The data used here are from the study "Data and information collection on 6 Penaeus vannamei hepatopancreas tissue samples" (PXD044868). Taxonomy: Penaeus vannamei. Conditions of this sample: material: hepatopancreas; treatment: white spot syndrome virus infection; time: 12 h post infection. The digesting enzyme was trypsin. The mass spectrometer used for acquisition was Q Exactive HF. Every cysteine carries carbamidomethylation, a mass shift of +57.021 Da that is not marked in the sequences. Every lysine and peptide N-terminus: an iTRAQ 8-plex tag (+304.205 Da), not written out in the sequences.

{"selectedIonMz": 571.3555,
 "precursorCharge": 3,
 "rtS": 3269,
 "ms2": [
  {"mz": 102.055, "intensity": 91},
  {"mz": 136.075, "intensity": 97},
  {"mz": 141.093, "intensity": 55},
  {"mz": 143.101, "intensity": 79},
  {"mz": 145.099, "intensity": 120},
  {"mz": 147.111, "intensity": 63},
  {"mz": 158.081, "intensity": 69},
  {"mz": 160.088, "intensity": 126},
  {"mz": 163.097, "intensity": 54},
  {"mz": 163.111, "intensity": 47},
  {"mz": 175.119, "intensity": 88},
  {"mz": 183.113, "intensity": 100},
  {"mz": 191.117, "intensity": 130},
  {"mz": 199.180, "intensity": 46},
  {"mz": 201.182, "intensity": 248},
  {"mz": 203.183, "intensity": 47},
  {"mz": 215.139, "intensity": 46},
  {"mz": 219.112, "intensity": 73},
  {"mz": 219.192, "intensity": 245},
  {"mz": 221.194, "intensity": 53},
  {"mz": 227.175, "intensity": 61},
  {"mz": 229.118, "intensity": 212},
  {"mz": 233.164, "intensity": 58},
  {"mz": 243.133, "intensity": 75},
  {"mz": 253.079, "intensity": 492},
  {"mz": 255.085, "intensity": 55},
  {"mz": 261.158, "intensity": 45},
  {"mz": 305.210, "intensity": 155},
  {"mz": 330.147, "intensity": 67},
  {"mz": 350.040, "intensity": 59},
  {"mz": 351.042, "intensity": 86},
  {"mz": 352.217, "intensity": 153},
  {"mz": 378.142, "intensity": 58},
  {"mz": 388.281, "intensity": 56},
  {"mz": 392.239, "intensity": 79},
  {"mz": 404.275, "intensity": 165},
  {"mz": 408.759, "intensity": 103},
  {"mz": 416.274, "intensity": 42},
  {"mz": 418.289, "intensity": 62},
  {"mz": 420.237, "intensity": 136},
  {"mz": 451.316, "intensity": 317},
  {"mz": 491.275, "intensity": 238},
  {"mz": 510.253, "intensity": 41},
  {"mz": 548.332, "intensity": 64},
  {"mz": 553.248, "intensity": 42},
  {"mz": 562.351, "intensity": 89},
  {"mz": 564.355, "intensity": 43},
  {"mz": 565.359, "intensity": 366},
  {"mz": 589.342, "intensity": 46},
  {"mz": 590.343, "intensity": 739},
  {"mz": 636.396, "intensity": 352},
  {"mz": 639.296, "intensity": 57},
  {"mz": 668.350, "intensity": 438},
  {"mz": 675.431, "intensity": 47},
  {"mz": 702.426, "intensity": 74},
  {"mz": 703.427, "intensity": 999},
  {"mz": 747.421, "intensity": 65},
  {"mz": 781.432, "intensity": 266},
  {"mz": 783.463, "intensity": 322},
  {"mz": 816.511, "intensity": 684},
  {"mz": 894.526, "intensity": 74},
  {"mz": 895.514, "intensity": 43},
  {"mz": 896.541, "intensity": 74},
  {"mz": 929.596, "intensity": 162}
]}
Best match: DAVLLIFANK - 99%
Formula: C66[13C]14H134N18[15N]2O20
Calculated mass: 1711.0494 Da
Precursor error: -2.7 ppm
Share of listed intensity explained: 54%
Species: Penaeus vannamei
Order taken from the database: none
Peak assignments: {"451.316": "y1", "565.359": "y2", "636.396": "y3", "783.463": "y4", "392.239": "y4(2+)", "896.541": "y5", "420.237": "b1", "491.275": "b2", "590.343": "b3", "703.427": "b4", "816.511": "b5", "929.596": "b6", "548.332": "y2-NH3", "562.351": "a3", "675.431": "a4", "191.117": "internal FA-CO", "199.180": "internal LL-CO", "219.112": "internal FA", "227.175": "internal LL", "233.164": "internal IF-CO", "261.158": "internal IF", "305.210": "whole tag"}